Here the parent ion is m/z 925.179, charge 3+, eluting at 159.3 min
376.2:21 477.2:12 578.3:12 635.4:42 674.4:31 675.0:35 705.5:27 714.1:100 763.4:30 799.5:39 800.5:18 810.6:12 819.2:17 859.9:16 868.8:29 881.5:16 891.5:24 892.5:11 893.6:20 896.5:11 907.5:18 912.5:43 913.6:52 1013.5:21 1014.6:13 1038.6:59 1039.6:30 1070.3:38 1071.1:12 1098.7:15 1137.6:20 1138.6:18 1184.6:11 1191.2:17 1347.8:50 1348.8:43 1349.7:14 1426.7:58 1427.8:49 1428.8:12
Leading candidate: [TMT6plex]-NENLVITGNNQPIVFQQGTTK[TMT6plex]
Confidence in the match: almost certain
Close rivals: none in contention
Molecular formula: C116[13C]8H203N31[15N]2O38
Monoisotopic mass: 2772.5176 Da
Source protein: Beta-sarcoglycan (Sgcb, P82349)
Position in protein: 134-154
Species: Mus musculus
Order not fixed by the main ion series: N1-V5, G8-N9, N10-Q11, P12-I13
Fragment ions:
mz,ion
376.2,y1
477.2,y2
578.3,y3
635.4,y4
763.4,y5
891.5,y6
1038.6,y7
1137.6,y8
1347.8,y10
674.4,y10++
799.5,b5
912.5,b6
1013.5,b7
1184.6,b9
1426.7,b11
714.1,b11++
819.2,b13++
868.8,b14++
1070.3,b17++
1098.7,b18++
859.9,b14-H2O++ or b14-NH3++
800.5,b5 isotope
892.5,y6 isotope
1014.6,b7 isotope
1039.6,y7 isotope
1138.6,y8 isotope
1348.8,y10 isotope
1427.8,b11 isotope

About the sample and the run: Sample organism: Mus musculus. Protein digestion was performed with trypsin. Spectra were acquired by CID fragmentation; the instrument was Orbitrap Fusion Lumos. Low-resolution MS/MS; allow 0.5 m/z on fragment masses.